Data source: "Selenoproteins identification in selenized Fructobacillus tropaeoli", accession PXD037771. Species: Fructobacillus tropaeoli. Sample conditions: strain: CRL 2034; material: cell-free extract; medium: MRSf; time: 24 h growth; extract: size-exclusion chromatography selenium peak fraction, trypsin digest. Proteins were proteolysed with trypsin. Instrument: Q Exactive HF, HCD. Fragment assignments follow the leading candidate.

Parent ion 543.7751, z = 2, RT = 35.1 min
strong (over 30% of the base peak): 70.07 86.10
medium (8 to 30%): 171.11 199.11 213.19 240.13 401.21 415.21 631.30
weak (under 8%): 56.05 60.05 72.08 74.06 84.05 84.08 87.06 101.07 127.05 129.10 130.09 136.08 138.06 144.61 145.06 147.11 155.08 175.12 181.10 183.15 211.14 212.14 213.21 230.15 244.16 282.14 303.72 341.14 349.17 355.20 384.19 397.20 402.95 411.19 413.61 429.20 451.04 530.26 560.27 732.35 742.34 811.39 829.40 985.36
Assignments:
60.05	immonium S
70.07	immonium P
74.06	immonium T
84.05	immonium E-H2O
86.10	immonium L/I
127.05	b2-H2O
145.06	b2
171.11	int. PT-CO
175.12	y1
181.10	int. PT-H2O
183.15	int. LP-CO
199.11	int. PT
211.14	int. LP
230.15	a3
240.13	b3-H2O
355.20	b4
384.19	y3-NH3
401.21	y3
415.21	y7^2+
429.20	int. PTTE
530.26	y4
631.30	y5
732.35	y6
811.39	y7-H2O
829.40	y7
Best hit: GSLPTTEPER
Match confidence: 0.99
Other possibilities: -
Mods: none
Calculated monoisotopic mass: 1085.5353 Da
Bond coverage: 7 of 9
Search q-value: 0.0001
Protein: Isoleucine--tRNA ligase (ileS, A0A3F3H804)
Precursor neutral mass: 1085.536 Da
Order taken from the database: G1-S2, P8-E9